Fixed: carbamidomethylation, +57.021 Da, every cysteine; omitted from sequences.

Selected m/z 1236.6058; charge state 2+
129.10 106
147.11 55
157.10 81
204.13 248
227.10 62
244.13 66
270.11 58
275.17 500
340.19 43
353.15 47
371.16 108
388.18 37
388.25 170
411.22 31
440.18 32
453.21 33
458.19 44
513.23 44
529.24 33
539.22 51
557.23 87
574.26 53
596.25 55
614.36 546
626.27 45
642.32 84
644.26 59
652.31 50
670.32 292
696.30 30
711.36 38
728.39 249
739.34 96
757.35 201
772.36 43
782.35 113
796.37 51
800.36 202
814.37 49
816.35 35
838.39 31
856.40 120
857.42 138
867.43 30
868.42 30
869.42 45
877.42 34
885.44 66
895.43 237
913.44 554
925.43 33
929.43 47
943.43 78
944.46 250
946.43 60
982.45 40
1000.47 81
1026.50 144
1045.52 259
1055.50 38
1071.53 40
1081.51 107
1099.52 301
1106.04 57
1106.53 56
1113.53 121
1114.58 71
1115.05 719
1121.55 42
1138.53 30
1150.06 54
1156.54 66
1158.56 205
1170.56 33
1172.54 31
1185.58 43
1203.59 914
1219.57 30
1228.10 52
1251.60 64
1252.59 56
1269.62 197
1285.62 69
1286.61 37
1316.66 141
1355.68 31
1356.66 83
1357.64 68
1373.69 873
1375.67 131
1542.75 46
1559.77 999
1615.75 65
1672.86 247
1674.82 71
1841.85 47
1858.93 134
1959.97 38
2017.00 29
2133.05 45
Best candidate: GVSPN[Deamidated]GTWIWGISATSENPEIAGK
Certainty: 0.95
Mods: deamidation on N5
Chemical formula: C110H166N28O37
Error: +0.1 ppm
Matched intensity: 73%
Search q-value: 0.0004
Ion assignments: 129.10 is a2, 147.11 is y1, 157.10 is b2, 204.13 is y2, 227.10 is int(PE), 244.13 is b3, 270.11 is int(PN[Deamidated]G), 275.17 is y3, 340.19 is int(PEI), 371.16 is int(PN[Deamidated]GT), 388.25 is y4, 411.22 is int(PEIA), 513.23 is b6, 557.23 is int(PN[Deamidated]GTW), 670.32 is int(PN[Deamidated]GTWI), 728.39 is y7, 772.36 is a8, 782.35 is b8-H2O, 800.36 is b8, 885.44 is a9, 895.43 is b9-H2O, 913.44 is b9, 944.46 is y9, 1045.52 is y10, 1071.53 is a10, 1081.51 is b10-H2O, 1099.52 is b10, 1106.04 is y21-H2O²⁺, 1106.53 is y21-NH3²⁺, 1115.05 is y21²⁺, 1138.53 is b11-H2O, 1156.54 is b11, 1158.56 is y22²⁺, 1185.58 is y12-H2O, 1203.59 is y12, 1228.10 is precursor-NH3²⁺, 1251.60 is b12-H2O, 1252.59 is b12-NH3, 1269.62 is b12, 1316.66 is y13, 1355.68 is y14-H2O, 1356.66 is b13, 1373.69 is y14, 1542.75 is y15-NH3, 1559.77 is y15, 1672.86 is y16, 1841.85 is b18-NH3, 1858.93 is y17, 1959.97 is y18, 2017.00 is y19

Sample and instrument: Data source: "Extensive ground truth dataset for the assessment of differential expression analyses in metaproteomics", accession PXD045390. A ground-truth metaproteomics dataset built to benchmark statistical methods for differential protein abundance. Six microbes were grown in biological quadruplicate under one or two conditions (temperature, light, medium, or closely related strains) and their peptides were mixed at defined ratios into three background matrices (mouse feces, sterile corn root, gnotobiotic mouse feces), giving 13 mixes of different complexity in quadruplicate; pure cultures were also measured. Protease for the digest: trypsin. Data were collected with HCD fragmentation on Orbitrap Exploris 480.